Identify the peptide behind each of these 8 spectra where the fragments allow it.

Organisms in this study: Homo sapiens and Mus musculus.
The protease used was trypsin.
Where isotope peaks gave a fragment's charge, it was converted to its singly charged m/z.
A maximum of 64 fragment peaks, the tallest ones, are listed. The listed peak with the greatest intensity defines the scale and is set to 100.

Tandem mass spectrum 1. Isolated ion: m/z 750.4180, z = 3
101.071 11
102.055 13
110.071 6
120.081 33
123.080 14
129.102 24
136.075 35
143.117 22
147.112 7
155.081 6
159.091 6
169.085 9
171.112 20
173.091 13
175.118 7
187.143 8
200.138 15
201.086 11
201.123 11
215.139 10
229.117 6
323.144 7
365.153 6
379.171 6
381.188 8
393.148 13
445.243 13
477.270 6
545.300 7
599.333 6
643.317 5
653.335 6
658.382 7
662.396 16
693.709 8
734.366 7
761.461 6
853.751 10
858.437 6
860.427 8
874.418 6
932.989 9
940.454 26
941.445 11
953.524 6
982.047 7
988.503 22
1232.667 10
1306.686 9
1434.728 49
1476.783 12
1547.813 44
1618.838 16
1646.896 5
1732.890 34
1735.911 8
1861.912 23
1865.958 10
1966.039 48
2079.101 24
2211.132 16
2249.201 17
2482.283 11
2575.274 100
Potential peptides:
* AVITEEFKVPDKMVGFIIGR - 0.90
Share of listed intensity explained: 24%
Bonds covered: 9 of 19
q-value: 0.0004
Marked peaks:
101.071 11 unassigned
102.055 13 immonium E
110.071 6 unassigned
120.081 33 immonium F
123.080 14 unassigned
129.102 24 unassigned
136.075 35 unassigned
143.117 22 a_2
147.112 7 unassigned
155.081 6 unassigned
159.091 6 unassigned
169.085 9 unassigned
171.112 20 b_2
173.091 13 unassigned
175.118 7 y_1
187.143 8 unassigned
200.138 15 unassigned
201.086 11 unassigned
201.123 11 unassigned
215.139 10 unassigned
229.117 6 unassigned
323.144 7 unassigned
365.153 6 unassigned
379.171 6 unassigned
381.188 8 unassigned
393.148 13 unassigned
445.243 13 unassigned
477.270 6 unassigned
545.300 7 unassigned
599.333 6 unassigned
643.317 5 b_6
653.335 6 unassigned
658.382 7 unassigned
662.396 16 y_6
693.709 8 y_18+++
734.366 7 unassigned
761.461 6 y_7
853.751 10 unassigned
858.437 6 unassigned
860.427 8 unassigned
874.418 6 unassigned
932.989 9 y_16++
940.454 26 unassigned
941.445 11 unassigned
953.524 6 unassigned
982.047 7 unassigned
988.503 22 unassigned
1232.667 10 y_11
1306.686 9 unassigned
1434.728 49 unassigned
1476.783 12 unassigned
1547.813 44 unassigned
1618.838 16 unassigned
1646.896 5 unassigned
1732.890 34 unassigned
1735.911 8 y_15
1861.912 23 unassigned
1865.958 10 unassigned
1966.039 48 y_17
2079.101 24 y_18
2211.132 16 unassigned
2249.201 17 unassigned
2482.283 11 unassigned
2575.274 100 unassigned

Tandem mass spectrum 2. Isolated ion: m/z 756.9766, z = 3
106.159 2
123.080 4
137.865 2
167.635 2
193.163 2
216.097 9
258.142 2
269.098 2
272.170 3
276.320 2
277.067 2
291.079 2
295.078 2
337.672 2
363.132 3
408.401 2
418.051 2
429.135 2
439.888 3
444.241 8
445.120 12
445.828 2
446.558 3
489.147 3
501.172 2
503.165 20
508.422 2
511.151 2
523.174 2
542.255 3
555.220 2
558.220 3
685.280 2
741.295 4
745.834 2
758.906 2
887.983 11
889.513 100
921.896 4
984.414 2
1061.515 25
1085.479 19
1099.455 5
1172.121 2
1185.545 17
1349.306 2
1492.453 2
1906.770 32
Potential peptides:
* SQM[+15.9949]PQEAPDDSGDM[+15.9949]KEAMNR - 0.35
* SQM[+15.9949]PQEAPDDSGDMKEAM[+15.9949]NR - 0.25
Marked peaks, assuming the first:
106.159 2 unassigned
123.080 4 unassigned
137.865 2 unassigned
167.635 2 unassigned
193.163 2 unassigned
216.097 9 b_2
258.142 2 unassigned
269.098 2 unassigned
272.170 3 unassigned
276.320 2 unassigned
277.067 2 unassigned
291.079 2 unassigned
295.078 2 unassigned
337.672 2 unassigned
363.132 3 b_3
408.401 2 unassigned
418.051 2 unassigned
429.135 2 unassigned
439.888 3 unassigned
444.241 8 unassigned
445.120 12 unassigned
445.828 2 unassigned
446.558 3 unassigned
489.147 3 unassigned
501.172 2 unassigned
503.165 20 unassigned
508.422 2 unassigned
511.151 2 unassigned
523.174 2 unassigned
542.255 3 unassigned
555.220 2 unassigned
558.220 3 unassigned
685.280 2 y_18+++
741.295 4 y_13++
745.834 2 unassigned
758.906 2 unassigned
887.983 11 unassigned
889.513 100 unassigned
921.896 4 unassigned
984.414 2 unassigned
1061.515 25 unassigned
1085.479 19 unassigned
1099.455 5 unassigned
1172.121 2 unassigned
1185.545 17 unassigned
1349.306 2 unassigned
1492.453 2 unassigned
1906.770 32 y_17

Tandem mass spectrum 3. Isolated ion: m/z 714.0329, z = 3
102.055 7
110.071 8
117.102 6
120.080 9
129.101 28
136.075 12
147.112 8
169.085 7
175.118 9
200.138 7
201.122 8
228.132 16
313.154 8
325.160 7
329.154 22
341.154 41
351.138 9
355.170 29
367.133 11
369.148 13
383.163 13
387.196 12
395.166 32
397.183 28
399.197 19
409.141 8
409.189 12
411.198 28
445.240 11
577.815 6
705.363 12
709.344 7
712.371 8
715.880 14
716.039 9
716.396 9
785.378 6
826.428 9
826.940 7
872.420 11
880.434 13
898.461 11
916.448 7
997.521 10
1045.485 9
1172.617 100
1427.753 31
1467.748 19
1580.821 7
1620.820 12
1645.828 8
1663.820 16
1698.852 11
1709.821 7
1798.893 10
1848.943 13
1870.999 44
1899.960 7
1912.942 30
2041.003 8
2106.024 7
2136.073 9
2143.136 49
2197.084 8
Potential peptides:
* VQNM[+15.9949]ALYADVSGKQFPVTR - 0.90
Share of listed intensity explained: 15%
Bonds covered: 7 of 18
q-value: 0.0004
Marked peaks:
102.055 7 unassigned
110.071 8 unassigned
117.102 6 unassigned
120.080 9 immonium F
129.101 28 unassigned
136.075 12 immonium Y
147.112 8 unassigned
169.085 7 unassigned
175.118 9 y_1
200.138 7 a_2
201.122 8 unassigned
228.132 16 b_2
313.154 8 unassigned
325.160 7 unassigned
329.154 22 unassigned
341.154 41 unassigned
351.138 9 unassigned
355.170 29 unassigned
367.133 11 unassigned
369.148 13 unassigned
383.163 13 unassigned
387.196 12 unassigned
395.166 32 unassigned
397.183 28 unassigned
399.197 19 unassigned
409.141 8 unassigned
409.189 12 unassigned
411.198 28 unassigned
445.240 11 unassigned
577.815 6 unassigned
705.363 12 unassigned
709.344 7 unassigned
712.371 8 unassigned
715.880 14 unassigned
716.039 9 unassigned
716.396 9 unassigned
785.378 6 unassigned
826.428 9 y_15++
826.940 7 unassigned
872.420 11 unassigned
880.434 13 unassigned
898.461 11 unassigned
916.448 7 unassigned
997.521 10 unassigned
1045.485 9 unassigned
1172.617 100 unassigned
1427.753 31 unassigned
1467.748 19 y_13
1580.821 7 y_14
1620.820 12 unassigned
1645.828 8 unassigned
1663.820 16 unassigned
1698.852 11 unassigned
1709.821 7 unassigned
1798.893 10 y_16
1848.943 13 y_17-CH4SO
1870.999 44 unassigned
1899.960 7 unassigned
1912.942 30 y_17
2041.003 8 y_18
2106.024 7 unassigned
2136.073 9 unassigned
2143.136 49 unassigned
2197.084 8 unassigned

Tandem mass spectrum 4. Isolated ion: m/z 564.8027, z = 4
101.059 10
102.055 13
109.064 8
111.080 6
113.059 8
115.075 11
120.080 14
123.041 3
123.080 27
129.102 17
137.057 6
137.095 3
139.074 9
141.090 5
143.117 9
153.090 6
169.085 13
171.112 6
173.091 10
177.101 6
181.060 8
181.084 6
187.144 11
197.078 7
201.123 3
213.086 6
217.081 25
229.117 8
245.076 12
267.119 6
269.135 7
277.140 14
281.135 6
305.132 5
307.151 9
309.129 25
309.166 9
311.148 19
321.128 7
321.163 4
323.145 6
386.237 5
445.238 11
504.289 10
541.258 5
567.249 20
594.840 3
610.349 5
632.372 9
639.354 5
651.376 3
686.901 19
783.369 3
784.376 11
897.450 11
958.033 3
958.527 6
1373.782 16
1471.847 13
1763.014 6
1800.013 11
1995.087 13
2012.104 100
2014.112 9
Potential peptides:
* DEPDTNLVALMKEDGVKLLR - 0.90
Share of listed intensity explained: 33%
Bonds covered: 7 of 19
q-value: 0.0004
Marked peaks:
101.059 10 unassigned
102.055 13 immonium E
109.064 8 unassigned
111.080 6 unassigned
113.059 8 unassigned
115.075 11 unassigned
120.080 14 unassigned
123.041 3 unassigned
123.080 27 unassigned
129.102 17 unassigned
137.057 6 unassigned
137.095 3 unassigned
139.074 9 unassigned
141.090 5 unassigned
143.117 9 unassigned
153.090 6 unassigned
169.085 13 unassigned
171.112 6 unassigned
173.091 10 unassigned
177.101 6 unassigned
181.060 8 unassigned
181.084 6 unassigned
187.144 11 unassigned
197.078 7 unassigned
201.123 3 unassigned
213.086 6 unassigned
217.081 25 a_2
229.117 8 unassigned
245.076 12 b_2
267.119 6 unassigned
269.135 7 unassigned
277.140 14 unassigned
281.135 6 unassigned
305.132 5 unassigned
307.151 9 unassigned
309.129 25 unassigned
309.166 9 unassigned
311.148 19 unassigned
321.128 7 unassigned
321.163 4 unassigned
323.145 6 unassigned
386.237 5 unassigned
445.238 11 unassigned
504.289 10 unassigned
541.258 5 PDTNL internal
567.249 20 unassigned
594.840 3 y_10++
610.349 5 unassigned
632.372 9 unassigned
639.354 5 unassigned
651.376 3 y_11++
686.901 19 y_12++
783.369 3 unassigned
784.376 11 unassigned
897.450 11 unassigned
958.033 3 y_17++
958.527 6 y_17++ iso1
1373.782 16 unassigned
1471.847 13 y_13
1763.014 6 unassigned
1800.013 11 y_16
1995.087 13 y_18-NH3
2012.104 100 y_18
2014.112 9 unassigned

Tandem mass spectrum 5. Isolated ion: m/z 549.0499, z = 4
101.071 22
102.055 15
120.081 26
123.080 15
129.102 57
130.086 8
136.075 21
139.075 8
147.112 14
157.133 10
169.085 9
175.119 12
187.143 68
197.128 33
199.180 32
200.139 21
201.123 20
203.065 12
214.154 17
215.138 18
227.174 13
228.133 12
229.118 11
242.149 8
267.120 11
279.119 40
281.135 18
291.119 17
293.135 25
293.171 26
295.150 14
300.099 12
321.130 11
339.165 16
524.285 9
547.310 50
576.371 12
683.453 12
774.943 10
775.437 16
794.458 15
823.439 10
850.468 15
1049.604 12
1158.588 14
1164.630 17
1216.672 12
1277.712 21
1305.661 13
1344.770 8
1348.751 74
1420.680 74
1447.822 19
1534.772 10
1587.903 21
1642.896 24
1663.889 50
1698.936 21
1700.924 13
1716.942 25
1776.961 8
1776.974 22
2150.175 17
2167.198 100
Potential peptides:
* TLSDLDTVALDAKKESAFLR - 0.99
Share of listed intensity explained: 30%
Bonds covered: 11 of 19
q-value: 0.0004
Marked peaks:
101.071 22 unassigned
102.055 15 immonium E
120.081 26 immonium F
123.080 15 unassigned
129.102 57 unassigned
130.086 8 unassigned
136.075 21 unassigned
139.075 8 unassigned
147.112 14 unassigned
157.133 10 unassigned
169.085 9 unassigned
175.119 12 y_1
187.143 68 a_2
197.128 33 b_2-H2O
199.180 32 unassigned
200.139 21 unassigned
201.123 20 unassigned
203.065 12 unassigned
214.154 17 unassigned
215.138 18 b_2
227.174 13 unassigned
228.133 12 unassigned
229.118 11 unassigned
242.149 8 unassigned
267.120 11 unassigned
279.119 40 unassigned
281.135 18 unassigned
291.119 17 unassigned
293.135 25 unassigned
293.171 26 unassigned
295.150 14 unassigned
300.099 12 unassigned
321.130 11 unassigned
339.165 16 unassigned
524.285 9 unassigned
547.310 50 unassigned
576.371 12 unassigned
683.453 12 unassigned
774.943 10 y_14++
775.437 16 unassigned
794.458 15 unassigned
823.439 10 y_15-H2O++
850.468 15 y_7
1049.604 12 y_9
1158.588 14 unassigned
1164.630 17 y_10
1216.672 12 unassigned
1277.712 21 y_11
1305.661 13 unassigned
1344.770 8 unassigned
1348.751 74 y_12
1420.680 74 unassigned
1447.822 19 y_13
1534.772 10 unassigned
1587.903 21 unassigned
1642.896 24 unassigned
1663.889 50 y_15
1698.936 21 unassigned
1700.924 13 unassigned
1716.942 25 unassigned
1776.961 8 unassigned
1776.974 22 y_16
2150.175 17 unassigned
2167.198 100 unassigned

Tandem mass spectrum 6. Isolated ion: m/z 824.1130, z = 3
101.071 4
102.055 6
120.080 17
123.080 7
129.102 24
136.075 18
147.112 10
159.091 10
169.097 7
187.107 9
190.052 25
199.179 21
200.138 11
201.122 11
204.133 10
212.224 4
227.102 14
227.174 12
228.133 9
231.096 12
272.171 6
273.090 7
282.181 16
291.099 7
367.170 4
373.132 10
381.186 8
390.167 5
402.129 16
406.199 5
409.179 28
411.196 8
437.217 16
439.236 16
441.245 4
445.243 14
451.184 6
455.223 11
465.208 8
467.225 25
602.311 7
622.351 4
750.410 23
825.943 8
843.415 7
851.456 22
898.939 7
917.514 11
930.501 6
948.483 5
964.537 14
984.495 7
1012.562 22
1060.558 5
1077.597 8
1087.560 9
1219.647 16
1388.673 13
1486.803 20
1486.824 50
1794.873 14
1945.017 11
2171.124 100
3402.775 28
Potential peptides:
* VSIPEYYEGKNILLTGATGFLGK - 0.90
Share of listed intensity explained: 33%
Bonds covered: 9 of 22
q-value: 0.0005
Marked peaks:
101.071 4 unassigned
102.055 6 immonium E
120.080 17 immonium F
123.080 7 unassigned
129.102 24 y_1-H2O
136.075 18 immonium Y
147.112 10 y_1
159.091 10 unassigned
169.097 7 b_2-H2O
187.107 9 b_2
190.052 25 unassigned
199.179 21 unassigned
200.138 11 unassigned
201.122 11 unassigned
204.133 10 y_2
212.224 4 unassigned
227.102 14 unassigned
227.174 12 unassigned
228.133 9 unassigned
231.096 12 unassigned
272.171 6 unassigned
273.090 7 unassigned
282.181 16 b_3-H2O
291.099 7 unassigned
367.170 4 unassigned
373.132 10 unassigned
381.186 8 unassigned
390.167 5 unassigned
402.129 16 unassigned
406.199 5 unassigned
409.179 28 unassigned
411.196 8 unassigned
437.217 16 unassigned
439.236 16 unassigned
441.245 4 unassigned
445.243 14 unassigned
451.184 6 unassigned
455.223 11 unassigned
465.208 8 unassigned
467.225 25 unassigned
602.311 7 unassigned
622.351 4 y_6
750.410 23 y_8
825.943 8 unassigned
843.415 7 unassigned
851.456 22 y_9
898.939 7 unassigned
917.514 11 unassigned
930.501 6 unassigned
948.483 5 unassigned
964.537 14 y_10
984.495 7 unassigned
1012.562 22 unassigned
1060.558 5 unassigned
1077.597 8 unassigned
1087.560 9 unassigned
1219.647 16 unassigned
1388.673 13 unassigned
1486.803 20 unassigned
1486.824 50 unassigned
1794.873 14 unassigned
1945.017 11 y_18
2171.124 100 y_20
3402.775 28 unassigned

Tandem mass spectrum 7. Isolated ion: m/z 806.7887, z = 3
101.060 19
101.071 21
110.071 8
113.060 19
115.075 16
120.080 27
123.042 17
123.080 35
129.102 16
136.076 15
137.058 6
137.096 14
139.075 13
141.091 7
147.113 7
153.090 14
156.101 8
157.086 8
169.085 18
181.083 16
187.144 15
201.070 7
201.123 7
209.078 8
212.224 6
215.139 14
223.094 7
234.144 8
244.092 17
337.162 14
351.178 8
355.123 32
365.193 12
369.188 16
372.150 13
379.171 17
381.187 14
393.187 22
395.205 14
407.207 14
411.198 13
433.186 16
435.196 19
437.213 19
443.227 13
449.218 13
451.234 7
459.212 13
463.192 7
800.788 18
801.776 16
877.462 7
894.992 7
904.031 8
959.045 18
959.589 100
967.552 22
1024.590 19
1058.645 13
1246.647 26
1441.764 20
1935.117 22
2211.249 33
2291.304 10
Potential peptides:
* QDQIQQVVNHGLVPFLVGVLSK - 0.90
Share of listed intensity explained: 32%
Bonds covered: 6 of 21
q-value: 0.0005
Marked peaks:
101.060 19 unassigned
101.071 21 a_1
110.071 8 immonium H
113.060 19 unassigned
115.075 16 unassigned
120.080 27 immonium F
123.042 17 unassigned
123.080 35 unassigned
129.102 16 y_1-H2O
136.076 15 unassigned
137.058 6 unassigned
137.096 14 unassigned
139.075 13 unassigned
141.091 7 unassigned
147.113 7 y_1
153.090 14 unassigned
156.101 8 unassigned
157.086 8 unassigned
169.085 18 unassigned
181.083 16 unassigned
187.144 15 unassigned
201.070 7 unassigned
201.123 7 unassigned
209.078 8 unassigned
212.224 6 unassigned
215.139 14 y_4-NH3++
223.094 7 unassigned
234.144 8 y_2
244.092 17 b_2
337.162 14 unassigned
351.178 8 VNH internal
355.123 32 b_3-NH3
365.193 12 unassigned
369.188 16 unassigned
372.150 13 b_3
379.171 17 unassigned
381.187 14 unassigned
393.187 22 unassigned
395.205 14 unassigned
407.207 14 unassigned
411.198 13 unassigned
433.186 16 unassigned
435.196 19 unassigned
437.213 19 unassigned
443.227 13 unassigned
449.218 13 unassigned
451.234 7 unassigned
459.212 13 unassigned
463.192 7 unassigned
800.788 18 precursor-H2O+++
801.776 16 unassigned
877.462 7 unassigned
894.992 7 unassigned
904.031 8 unassigned
959.045 18 y_18-NH3++
959.589 100 y_9
967.552 22 y_18++
1024.590 19 unassigned
1058.645 13 unassigned
1246.647 26 unassigned
1441.764 20 unassigned
1935.117 22 unassigned
2211.249 33 unassigned
2291.304 10 unassigned

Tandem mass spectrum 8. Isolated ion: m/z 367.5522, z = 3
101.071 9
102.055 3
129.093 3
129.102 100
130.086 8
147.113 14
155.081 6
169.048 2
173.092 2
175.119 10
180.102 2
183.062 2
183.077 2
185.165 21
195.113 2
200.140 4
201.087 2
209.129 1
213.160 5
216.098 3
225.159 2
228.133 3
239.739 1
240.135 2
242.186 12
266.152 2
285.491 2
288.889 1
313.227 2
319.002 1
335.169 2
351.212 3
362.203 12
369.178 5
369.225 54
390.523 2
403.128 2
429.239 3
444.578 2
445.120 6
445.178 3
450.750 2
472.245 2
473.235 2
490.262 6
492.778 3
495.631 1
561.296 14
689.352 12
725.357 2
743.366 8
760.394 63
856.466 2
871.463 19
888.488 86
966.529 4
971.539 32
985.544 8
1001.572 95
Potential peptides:
* VLKAQAQSQK - 0.99
Share of listed intensity explained: 73%
Bonds covered: 8 of 9
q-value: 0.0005
Marked peaks:
101.071 9 immonium Q
102.055 3 unassigned
129.093 3 unassigned
129.102 100 y_1-H2O
130.086 8 y_1-NH3
147.113 14 y_1
155.081 6 unassigned
169.048 2 unassigned
173.092 2 y_3-NH3++
175.119 10 unassigned
180.102 2 unassigned
183.062 2 unassigned
183.077 2 unassigned
185.165 21 a_2
195.113 2 unassigned
200.140 4 KA internal
201.087 2 unassigned
209.129 1 unassigned
213.160 5 b_2
216.098 3 QS internal
225.159 2 unassigned
228.133 3 unassigned
239.739 1 unassigned
240.135 2 unassigned
242.186 12 LK internal
266.152 2 unassigned
285.491 2 unassigned
288.889 1 unassigned
313.227 2 unassigned
319.002 1 unassigned
335.169 2 unassigned
351.212 3 unassigned
362.203 12 y_3
369.178 5 unassigned
369.225 54 unassigned
390.523 2 unassigned
403.128 2 unassigned
429.239 3 unassigned
444.578 2 unassigned
445.120 6 unassigned
445.178 3 unassigned
450.750 2 unassigned
472.245 2 unassigned
473.235 2 y_4-NH3
490.262 6 y_4
492.778 3 y_9-NH3++
495.631 1 unassigned
561.296 14 y_5
689.352 12 y_6
725.357 2 unassigned
743.366 8 y_7-NH3
760.394 63 y_7
856.466 2 unassigned
871.463 19 y_8-NH3
888.488 86 y_8
966.529 4 unassigned
971.539 32 unassigned
985.544 8 unassigned
1001.572 95 y_9